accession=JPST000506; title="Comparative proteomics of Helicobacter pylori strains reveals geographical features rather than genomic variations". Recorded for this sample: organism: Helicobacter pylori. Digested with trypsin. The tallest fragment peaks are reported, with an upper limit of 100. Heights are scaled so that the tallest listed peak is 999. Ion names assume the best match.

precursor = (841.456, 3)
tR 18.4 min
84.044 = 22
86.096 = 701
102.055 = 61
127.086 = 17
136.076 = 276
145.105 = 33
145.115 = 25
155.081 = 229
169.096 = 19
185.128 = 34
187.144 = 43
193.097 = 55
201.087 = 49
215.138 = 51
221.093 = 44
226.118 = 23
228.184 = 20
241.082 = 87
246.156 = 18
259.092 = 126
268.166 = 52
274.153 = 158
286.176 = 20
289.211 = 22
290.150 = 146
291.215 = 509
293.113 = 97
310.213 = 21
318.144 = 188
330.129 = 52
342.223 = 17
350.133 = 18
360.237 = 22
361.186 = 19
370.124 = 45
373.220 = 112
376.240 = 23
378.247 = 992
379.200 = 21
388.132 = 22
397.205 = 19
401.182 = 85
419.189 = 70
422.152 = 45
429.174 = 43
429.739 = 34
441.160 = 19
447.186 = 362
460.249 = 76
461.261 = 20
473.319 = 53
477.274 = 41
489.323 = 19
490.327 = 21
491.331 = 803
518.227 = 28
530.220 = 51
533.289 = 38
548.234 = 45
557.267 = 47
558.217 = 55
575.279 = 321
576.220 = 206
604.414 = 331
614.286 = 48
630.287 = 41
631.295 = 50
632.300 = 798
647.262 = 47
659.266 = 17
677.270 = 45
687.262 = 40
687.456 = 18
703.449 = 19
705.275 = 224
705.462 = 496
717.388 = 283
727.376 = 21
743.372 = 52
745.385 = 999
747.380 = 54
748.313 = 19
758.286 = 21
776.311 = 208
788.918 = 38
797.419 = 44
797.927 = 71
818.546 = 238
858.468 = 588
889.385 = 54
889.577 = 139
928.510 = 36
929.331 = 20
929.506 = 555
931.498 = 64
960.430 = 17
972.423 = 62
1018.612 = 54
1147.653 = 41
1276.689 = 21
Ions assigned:
| m/z | ion |
|---|---|
| 291.215 | y1 +K(itraq4) |
| 378.247 | y2 +S |
| 491.331 | y3 +L |
| 604.414 | y4 +I |
| 705.462 | y5 +T |
| 818.546 | y6 +L |
| 889.577 | y7 +A |
| 274.153 | b1 +(itraq4)-E |
| 373.220 | b2 +V |
| 460.249 | b3 +S |
| 575.279 | b4 +D |
| 632.300 | b5 +G |
| 745.385 | b6 +I |
| 858.468 | b7 +I |
| 929.506 | b8 +A |
| 360.237 | y2-H2O |
| 473.319 | y3-H2O |
| 687.456 | y5-H2O |
| 788.918 | y13-NH3^2 |
| 557.267 | b4-H2O |
| 614.286 | b5-H2O |
| 727.376 | b6-H2O |
| 246.156 | a1 |
| 717.388 | a6 |
| 127.086 | int(PG-CO) |
| 155.081 | int(PG) |
| 169.096 | int(AP) |
| 185.128 | int(IA) |
| 187.144 | int(LT-CO) |
| 193.097 | int(GY-CO) |
| 201.087 | int(EA) |
| 215.138 | int(LT) |
| 221.093 | int(GY) |
| 226.118 | int(APG) |
| 241.082 | int(EE-H2O) |
| 259.092 | int(EE) |
| 268.166 | int(ALT-H2O) |
| 286.176 | int(ALT) |
| 293.113 | int(YE) |
| 318.144 | int(PGY) |
| 330.129 | int(EEA) |
| 350.133 | int(GYE) |
| 370.124 | int(EEE-H2O) |
| 388.132 | int(EEE) |
| 422.152 | int(YEE) |
| 447.186 | int(PGYE) |
| 705.275 | int(PGYEEE) |
| 84.044 | immonium E-H2O |
| 86.096 | immonium L/I |
| 102.055 | immonium E |
| 136.076 | immonium Y |
Candidates, best first:
- (itraq4)-EVSDGIIAPGYEEEALTILSK(itraq4), 99%
Modifications: an iTRAQ 4-plex tag on the N-terminus and an iTRAQ 4-plex tag on K21
Calculated monoisotopic mass: 2521.3407 Da
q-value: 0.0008
Precursor neutral mass: 2521.346 Da
Order not shown by the fragments: P9-E14